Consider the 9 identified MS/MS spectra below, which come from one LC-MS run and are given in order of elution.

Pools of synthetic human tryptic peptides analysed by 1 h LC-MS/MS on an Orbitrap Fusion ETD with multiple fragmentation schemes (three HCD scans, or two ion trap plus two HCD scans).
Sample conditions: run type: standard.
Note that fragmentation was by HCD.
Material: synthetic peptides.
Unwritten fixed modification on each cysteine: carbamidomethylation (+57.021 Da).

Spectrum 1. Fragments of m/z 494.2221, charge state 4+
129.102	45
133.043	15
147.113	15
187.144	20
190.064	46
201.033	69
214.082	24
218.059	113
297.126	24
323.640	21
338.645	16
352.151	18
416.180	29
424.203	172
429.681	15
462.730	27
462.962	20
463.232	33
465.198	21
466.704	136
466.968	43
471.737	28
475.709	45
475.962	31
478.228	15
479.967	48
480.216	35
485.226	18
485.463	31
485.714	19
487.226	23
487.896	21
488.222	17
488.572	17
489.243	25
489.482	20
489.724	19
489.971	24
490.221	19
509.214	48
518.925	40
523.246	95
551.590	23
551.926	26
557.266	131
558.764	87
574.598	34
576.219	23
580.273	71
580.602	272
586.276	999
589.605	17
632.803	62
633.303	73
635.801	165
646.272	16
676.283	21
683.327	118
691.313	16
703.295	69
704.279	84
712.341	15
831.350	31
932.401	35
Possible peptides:
1) GCSDRQPGALTQGHSCSR (confidence 99%)
Interpreted peaks:
129.102	45	?
133.043	15	immonium C(cam)
147.113	15	?
187.144	20	?
190.064	46	a2
201.033	69	?
214.082	24	?
218.059	113	b2
297.126	24	?
323.640	21	y5++
338.645	16	?
352.151	18	y6++
416.180	29	y7++
424.203	172	y12+++
429.681	15	b8++
462.730	27	?
462.962	20	?
463.232	33	?
465.198	21	b9++
466.704	136	y8++
466.968	43	?
471.737	28	?
475.709	45	?
475.962	31	?
478.228	15	?
479.967	48	y17++++
480.216	35	y17++++ M+1
485.226	18	?
485.463	31	?
485.714	19	?
487.226	23	internal SDRQ
487.896	21	?
488.222	17	?
488.572	17	?
489.243	25	?
489.482	20	?
489.724	19	prec-H2O++++
489.971	24	prec-H2O++++ M+1
490.221	19	prec-H2O++++ M+2
509.214	48	y4
518.925	40	y14+++
523.246	95	y9++
551.590	23	?
551.926	26	?
557.266	131	y15+++
558.764	87	y10++
574.598	34	?
576.219	23	b5
580.273	71	?
580.602	272	?
586.276	999	y16+++
589.605	17	?
632.803	62	?
633.303	73	?
635.801	165	y12++
646.272	16	y5
676.283	21	a6
683.327	118	?
691.313	16	y13-NH3++
703.295	69	y6
704.279	84	b6
712.341	15	?
831.350	31	y7
932.401	35	y8

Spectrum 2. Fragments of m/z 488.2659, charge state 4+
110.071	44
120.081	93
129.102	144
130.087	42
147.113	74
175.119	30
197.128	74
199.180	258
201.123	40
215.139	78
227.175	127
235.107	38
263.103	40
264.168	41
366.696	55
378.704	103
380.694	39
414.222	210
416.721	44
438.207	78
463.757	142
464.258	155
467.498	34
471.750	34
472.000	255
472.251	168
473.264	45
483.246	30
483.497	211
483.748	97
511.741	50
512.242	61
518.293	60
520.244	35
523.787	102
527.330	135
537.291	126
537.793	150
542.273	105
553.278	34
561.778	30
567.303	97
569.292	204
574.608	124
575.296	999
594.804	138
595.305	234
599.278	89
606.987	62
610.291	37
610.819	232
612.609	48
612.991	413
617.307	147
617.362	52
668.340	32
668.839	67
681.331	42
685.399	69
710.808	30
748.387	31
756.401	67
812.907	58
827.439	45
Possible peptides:
1) ILVEESREATHGTPAALR (confidence 90%)
Interpreted peaks:
110.071	44	immonium H
120.081	93	?
129.102	144	?
130.087	42	?
147.113	74	?
175.119	30	y1
197.128	74	?
199.180	258	a2
201.123	40	?
215.139	78	?
227.175	127	b2
235.107	38	?
263.103	40	?
264.168	41	y5++
366.696	55	?
378.704	103	?
380.694	39	?
414.222	210	?
416.721	44	?
438.207	78	?
463.757	142	?
464.258	155	?
467.498	34	?
471.750	34	?
472.000	255	?
472.251	168	?
473.264	45	?
483.246	30	?
483.497	211	?
483.748	97	?
511.741	50	?
512.242	61	?
518.293	60	?
520.244	35	?
523.787	102	?
527.330	135	y5
537.291	126	?
537.793	150	?
542.273	105	y15+++
553.278	34	?
561.778	30	?
567.303	97	?
569.292	204	?
574.608	124	?
575.296	999	y16+++
594.804	138	?
595.305	234	?
599.278	89	?
606.987	62	?
610.291	37	?
610.819	232	?
612.609	48	?
612.991	413	y17+++
617.307	147	?
617.362	52	?
668.340	32	?
668.839	67	?
681.331	42	?
685.399	69	y7
710.808	30	?
748.387	31	y14++
756.401	67	?
812.907	58	y15++
827.439	45	?

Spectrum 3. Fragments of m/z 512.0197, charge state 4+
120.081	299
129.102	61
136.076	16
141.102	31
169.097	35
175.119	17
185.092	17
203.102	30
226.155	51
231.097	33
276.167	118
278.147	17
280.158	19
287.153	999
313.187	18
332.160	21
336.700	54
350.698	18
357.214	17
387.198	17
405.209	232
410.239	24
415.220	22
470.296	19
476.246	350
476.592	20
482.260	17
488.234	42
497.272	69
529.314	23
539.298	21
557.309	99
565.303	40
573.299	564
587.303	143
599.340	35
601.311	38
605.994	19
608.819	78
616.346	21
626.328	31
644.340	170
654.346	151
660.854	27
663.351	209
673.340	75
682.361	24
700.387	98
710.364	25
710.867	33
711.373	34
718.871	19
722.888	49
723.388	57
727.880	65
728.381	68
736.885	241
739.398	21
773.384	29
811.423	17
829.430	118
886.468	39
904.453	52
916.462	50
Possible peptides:
1) TEKEVLESPKPSFPAETR (confidence 99%)
Interpreted peaks:
120.081	299	immonium F
129.102	61	?
136.076	16	?
141.102	31	internal PA-CO
169.097	35	internal PA
175.119	17	y1
185.092	17	internal SP
203.102	30	a2
226.155	51	internal PK
231.097	33	b2
276.167	118	y2
278.147	17	y5-H2O++
280.158	19	?
287.153	999	y5++
313.187	18	internal SPK
332.160	21	internal PSF
336.700	54	?
350.698	18	b6++
357.214	17	internal KEV
387.198	17	y3-H2O
405.209	232	y3
410.239	24	internal SPKP
415.220	22	b7++
470.296	19	internal KEVL
476.246	350	y4
476.592	20	?
482.260	17	?
488.234	42	b4
497.272	69	?
529.314	23	?
539.298	21	?
557.309	99	internal PKPSF
565.303	40	y10++
573.299	564	y5
587.303	143	b5
599.340	35	?
601.311	38	?
605.994	19	?
608.819	78	y11++
616.346	21	?
626.328	31	?
644.340	170	?
654.346	151	b12-H2O++
660.854	27	?
663.351	209	b12++
673.340	75	y12++
682.361	24	?
700.387	98	b6
710.364	25	?
710.867	33	?
711.373	34	?
718.871	19	?
722.888	49	?
723.388	57	?
727.880	65	b13-H2O++
728.381	68	b13-H2O++ M+1
736.885	241	b13++
739.398	21	?
773.384	29	?
811.423	17	b7-H2O
829.430	118	b7
886.468	39	?
904.453	52	y8
916.462	50	b8

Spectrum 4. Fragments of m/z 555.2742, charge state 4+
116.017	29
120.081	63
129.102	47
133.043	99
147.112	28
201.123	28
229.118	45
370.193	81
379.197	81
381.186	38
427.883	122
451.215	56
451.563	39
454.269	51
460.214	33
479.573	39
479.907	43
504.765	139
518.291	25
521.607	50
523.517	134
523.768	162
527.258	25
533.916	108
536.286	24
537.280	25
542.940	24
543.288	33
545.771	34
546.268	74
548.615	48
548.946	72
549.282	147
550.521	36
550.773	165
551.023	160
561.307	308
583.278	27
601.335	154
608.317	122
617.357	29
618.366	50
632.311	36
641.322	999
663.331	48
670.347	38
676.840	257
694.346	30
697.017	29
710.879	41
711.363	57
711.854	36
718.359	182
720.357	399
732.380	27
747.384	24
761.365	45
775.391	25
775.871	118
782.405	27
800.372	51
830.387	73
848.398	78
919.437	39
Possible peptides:
1) ETKLFCSACIERPNLHDK (confidence 99%)
Interpreted peaks:
116.017	29	?
120.081	63	immonium F
129.102	47	y1-H2O
133.043	99	immonium C(cam)
147.112	28	y1
201.123	28	?
229.118	45	?
370.193	81	?
379.197	81	?
381.186	38	y3-H2O
427.883	122	y10+++
451.215	56	?
451.563	39	y11+++
454.269	51	b4-H2O
460.214	33	?
479.573	39	?
479.907	43	?
504.765	139	y8++
518.291	25	?
521.607	50	?
523.517	134	?
523.768	162	?
527.258	25	?
533.916	108	y13+++
536.286	24	?
537.280	25	?
542.940	24	?
543.288	33	?
545.771	34	?
546.268	74	?
548.615	48	?
548.946	72	?
549.282	147	internal KLFC
550.521	36	?
550.773	165	prec-H2O++++
551.023	160	prec-NH3++++
561.307	308	y9++
583.278	27	?
601.335	154	b5-H2O
608.317	122	y5-H2O
617.357	29	?
618.366	50	?
632.311	36	y10-H2O++
641.322	999	y10++
663.331	48	y16+++
670.347	38	?
676.840	257	y11++
694.346	30	?
697.017	29	y17+++
710.879	41	?
711.363	57	?
711.854	36	?
718.359	182	?
720.357	399	y12++
732.380	27	?
747.384	24	?
761.365	45	b6-H2O
775.391	25	?
775.871	118	?
782.405	27	?
800.372	51	y13++
830.387	73	?
848.398	78	b7-H2O
919.437	39	b8-H2O

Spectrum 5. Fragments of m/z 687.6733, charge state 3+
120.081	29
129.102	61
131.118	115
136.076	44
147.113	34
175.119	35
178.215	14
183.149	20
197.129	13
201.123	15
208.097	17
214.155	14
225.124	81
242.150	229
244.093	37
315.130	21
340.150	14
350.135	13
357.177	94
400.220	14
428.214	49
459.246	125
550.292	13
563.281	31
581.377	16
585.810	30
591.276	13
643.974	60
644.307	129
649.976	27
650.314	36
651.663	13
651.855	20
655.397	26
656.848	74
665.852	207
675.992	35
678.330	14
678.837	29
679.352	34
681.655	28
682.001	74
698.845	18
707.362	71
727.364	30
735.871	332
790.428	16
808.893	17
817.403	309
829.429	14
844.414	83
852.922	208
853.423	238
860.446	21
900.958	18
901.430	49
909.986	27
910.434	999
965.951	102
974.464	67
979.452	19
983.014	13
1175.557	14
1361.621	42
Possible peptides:
1) LQDAYGGWANRALADHFR (confidence 99%)
Interpreted peaks:
120.081	29	immonium F
129.102	61	?
131.118	115	?
136.076	44	immonium Y
147.113	34	?
175.119	35	y1
178.215	14	?
183.149	20	?
197.129	13	?
201.123	15	?
208.097	17	?
214.155	14	a2
225.124	81	b2-NH3
242.150	229	b2
244.093	37	internal QD
315.130	21	internal QDA
340.150	14	b3-NH3
350.135	13	internal DAY
357.177	94	b3
400.220	14	a4
428.214	49	b4
459.246	125	y3
550.292	13	y9++
563.281	31	a5
581.377	16	?
585.810	30	y10++
591.276	13	b5
643.974	60	?
644.307	129	?
649.976	27	y17+++
650.314	36	y17+++ M+1
651.663	13	?
651.855	20	?
655.397	26	?
656.848	74	?
665.852	207	?
675.992	35	?
678.330	14	?
678.837	29	?
679.352	34	?
681.655	28	?
682.001	74	prec-NH3+++
698.845	18	y12-NH3++
707.362	71	y12++
727.364	30	y13-NH3++
735.871	332	y13++
790.428	16	?
808.893	17	y14-NH3++
817.403	309	y14++
829.429	14	y7
844.414	83	y15-NH3++
852.922	208	y15++
853.423	238	y15++ M+1
860.446	21	?
900.958	18	?
901.430	49	y16-H2O++
909.986	27	?
910.434	999	y16++
965.951	102	y17-NH3++
974.464	67	y17++
979.452	19	?
983.014	13	?
1175.557	14	?
1361.621	42	?

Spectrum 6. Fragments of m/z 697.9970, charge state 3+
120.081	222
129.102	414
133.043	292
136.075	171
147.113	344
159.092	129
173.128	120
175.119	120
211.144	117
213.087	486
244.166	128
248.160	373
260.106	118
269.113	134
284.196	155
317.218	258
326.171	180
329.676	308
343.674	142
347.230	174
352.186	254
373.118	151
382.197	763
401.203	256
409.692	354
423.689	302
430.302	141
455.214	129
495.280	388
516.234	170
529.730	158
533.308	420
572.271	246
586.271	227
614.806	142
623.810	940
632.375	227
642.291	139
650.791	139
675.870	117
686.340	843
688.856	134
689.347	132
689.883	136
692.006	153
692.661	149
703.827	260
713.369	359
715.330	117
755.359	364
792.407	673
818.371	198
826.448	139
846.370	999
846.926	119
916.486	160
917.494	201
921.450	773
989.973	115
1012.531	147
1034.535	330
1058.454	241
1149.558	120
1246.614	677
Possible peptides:
1) GGMNRGLCPDLECVWVTK (confidence 99%)
Interpreted peaks:
120.081	222	?
129.102	414	y1-H2O
133.043	292	immonium C(cam)
136.075	171	?
147.113	344	y1
159.092	129	immonium W
173.128	120	?
175.119	120	?
211.144	117	?
213.087	486	internal PD
244.166	128	?
248.160	373	y2
260.106	118	internal CV
269.113	134	?
284.196	155	?
317.218	258	?
326.171	180	internal PDL
329.676	308	?
343.674	142	b7++
347.230	174	y3
352.186	254	?
373.118	151	internal CPD
382.197	763	?
401.203	256	?
409.692	354	?
423.689	302	b8++
430.302	141	?
455.214	129	internal PDLE
495.280	388	?
516.234	170	b5
529.730	158	b10++
533.308	420	y4
572.271	246	?
586.271	227	b11++
614.806	142	y10-H2O++
623.810	940	y10++
632.375	227	y5
642.291	139	?
650.791	139	b12++
675.870	117	?
686.340	843	b7
688.856	134	?
689.347	132	?
689.883	136	?
692.006	153	?
692.661	149	?
703.827	260	y11++
713.369	359	?
715.330	117	?
755.359	364	?
792.407	673	y6
818.371	198	a8
826.448	139	?
846.370	999	b8
846.926	119	?
916.486	160	?
917.494	201	?
921.450	773	y7
989.973	115	?
1012.531	147	?
1034.535	330	y8
1058.454	241	b10
1149.558	120	y9
1246.614	677	y10

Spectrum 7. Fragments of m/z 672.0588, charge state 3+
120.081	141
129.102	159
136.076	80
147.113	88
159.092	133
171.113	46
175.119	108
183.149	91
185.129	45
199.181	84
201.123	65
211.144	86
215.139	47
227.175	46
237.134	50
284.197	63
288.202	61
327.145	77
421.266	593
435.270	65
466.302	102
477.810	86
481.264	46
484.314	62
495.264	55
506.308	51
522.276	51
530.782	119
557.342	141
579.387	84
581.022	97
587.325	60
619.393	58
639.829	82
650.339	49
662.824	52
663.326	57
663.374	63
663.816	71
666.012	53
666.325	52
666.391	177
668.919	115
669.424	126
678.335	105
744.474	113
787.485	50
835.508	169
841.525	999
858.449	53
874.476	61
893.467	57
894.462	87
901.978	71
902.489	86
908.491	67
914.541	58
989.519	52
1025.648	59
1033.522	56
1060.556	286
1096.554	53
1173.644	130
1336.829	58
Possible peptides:
1) WSAPHVPTLALPSLQKLR (confidence 99%)
Interpreted peaks:
120.081	141	?
129.102	159	?
136.076	80	?
147.113	88	?
159.092	133	immonium W
171.113	46	?
175.119	108	y1
183.149	91	internal LP-CO
185.129	45	internal LA
199.181	84	?
201.123	65	internal SL
211.144	86	internal LP
215.139	47	internal TL
227.175	46	?
237.134	50	internal HV
284.197	63	?
288.202	61	y2
327.145	77	b3-H2O
421.266	593	y7++
435.270	65	?
466.302	102	?
477.810	86	y8++
481.264	46	?
484.314	62	?
495.264	55	b9++
506.308	51	?
522.276	51	?
530.782	119	b10++
557.342	141	y15+++
579.387	84	?
581.022	97	y16+++
587.325	60	b11++
619.393	58	?
639.829	82	?
650.339	49	a6
662.824	52	?
663.326	57	?
663.374	63	?
663.816	71	?
666.012	53	?
666.325	52	?
666.391	177	?
668.919	115	y12++
669.424	126	y12++ M+1
678.335	105	b6
744.474	113	y6
787.485	50	?
835.508	169	y15++
841.525	999	y7
858.449	53	?
874.476	61	?
893.467	57	?
894.462	87	?
901.978	71	?
902.489	86	?
908.491	67	?
914.541	58	y17++
989.519	52	b9
1025.648	59	y9
1033.522	56	?
1060.556	286	b10
1096.554	53	?
1173.644	130	b11
1336.829	58	y12

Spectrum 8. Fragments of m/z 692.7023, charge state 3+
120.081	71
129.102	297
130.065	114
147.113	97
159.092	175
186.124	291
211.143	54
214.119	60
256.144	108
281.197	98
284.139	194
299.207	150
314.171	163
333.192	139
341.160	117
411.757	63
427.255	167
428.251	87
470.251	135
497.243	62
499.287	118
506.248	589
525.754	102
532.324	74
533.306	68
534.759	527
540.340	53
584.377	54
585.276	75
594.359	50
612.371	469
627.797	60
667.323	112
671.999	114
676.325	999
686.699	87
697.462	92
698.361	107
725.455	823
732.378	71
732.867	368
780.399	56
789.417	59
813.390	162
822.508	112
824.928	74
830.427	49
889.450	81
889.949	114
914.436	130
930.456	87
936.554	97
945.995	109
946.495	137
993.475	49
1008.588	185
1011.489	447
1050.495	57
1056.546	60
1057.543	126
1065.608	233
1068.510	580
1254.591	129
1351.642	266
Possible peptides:
1) GKIEAILPWGPTDIDHWK (confidence 99%)
Interpreted peaks:
120.081	71	?
129.102	297	y1-H2O
130.065	114	?
147.113	97	y1
159.092	175	immonium W
186.124	291	b2
211.143	54	internal LP
214.119	60	?
256.144	108	?
281.197	98	b3-H2O
284.139	194	y4-H2O++
299.207	150	b3
314.171	163	internal IEA
333.192	139	y2
341.160	117	internal PWG
411.757	63	b8++
427.255	167	internal IEAI
428.251	87	b4
470.251	135	y3
497.243	62	y8-H2O++
499.287	118	b5
506.248	589	y8++
525.754	102	y9-H2O++
532.324	74	?
533.306	68	b10++
534.759	527	y9++
540.340	53	?
584.377	54	a6
585.276	75	y4
594.359	50	b6-H2O
612.371	469	b6
627.797	60	y10++
667.323	112	y11-H2O++
671.999	114	?
676.325	999	y11++
686.699	87	prec-H2O+++
697.462	92	a7
698.361	107	y5
725.455	823	b7
732.378	71	?
732.867	368	y12++
780.399	56	y13-H2O++
789.417	59	?
813.390	162	y6
822.508	112	b8
824.928	74	y14++
830.427	49	?
889.450	81	y15++
889.949	114	y15++ M+1
914.436	130	y7
930.456	87	?
936.554	97	?
945.995	109	y16++
946.495	137	y16++ M+1
993.475	49	y8-H2O
1008.588	185	b9
1011.489	447	y8
1050.495	57	y9-H2O
1056.546	60	?
1057.543	126	?
1065.608	233	b10
1068.510	580	y9
1254.591	129	y10
1351.642	266	y11

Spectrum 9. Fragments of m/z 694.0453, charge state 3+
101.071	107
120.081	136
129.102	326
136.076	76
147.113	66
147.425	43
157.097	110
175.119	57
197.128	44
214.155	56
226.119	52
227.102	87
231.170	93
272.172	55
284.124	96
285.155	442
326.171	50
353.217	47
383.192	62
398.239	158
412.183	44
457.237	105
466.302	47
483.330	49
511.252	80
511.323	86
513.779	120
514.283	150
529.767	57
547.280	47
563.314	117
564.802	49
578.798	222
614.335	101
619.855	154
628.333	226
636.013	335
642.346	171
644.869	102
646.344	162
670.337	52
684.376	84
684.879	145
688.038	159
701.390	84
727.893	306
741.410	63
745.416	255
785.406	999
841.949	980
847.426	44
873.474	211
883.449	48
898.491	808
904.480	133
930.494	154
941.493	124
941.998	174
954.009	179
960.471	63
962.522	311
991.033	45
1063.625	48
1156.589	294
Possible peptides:
1) GVQLLDSELVLPDCLRPR (confidence 99%)
Interpreted peaks:
101.071	107	immonium Q
120.081	136	?
129.102	326	a2
136.076	76	?
147.113	66	?
147.425	43	?
157.097	110	b2
175.119	57	y1
197.128	44	?
214.155	56	?
226.119	52	?
227.102	87	?
231.170	93	?
272.172	55	y2
284.124	96	?
285.155	442	b3
326.171	50	internal LPD
353.217	47	?
383.192	62	?
398.239	158	b4
412.183	44	?
457.237	105	y7++
466.302	47	?
483.330	49	a5
511.252	80	?
511.323	86	b5
513.779	120	y8++
514.283	150	y8++ M+1
529.767	57	?
547.280	47	?
563.314	117	y9++
564.802	49	?
578.798	222	?
614.335	101	?
619.855	154	y10++
628.333	226	?
636.013	335	?
642.346	171	?
644.869	102	?
646.344	162	?
670.337	52	?
684.376	84	y11++
684.879	145	?
688.038	159	prec-H2O+++
701.390	84	y5
727.893	306	y12++
741.410	63	?
745.416	255	?
785.406	999	y13++
841.949	980	y14++
847.426	44	?
873.474	211	?
883.449	48	?
898.491	808	y15++
904.480	133	?
930.494	154	?
941.493	124	?
941.998	174	?
954.009	179	y16-NH3++
960.471	63	?
962.522	311	y16++
991.033	45	?
1063.625	48	?
1156.589	294	?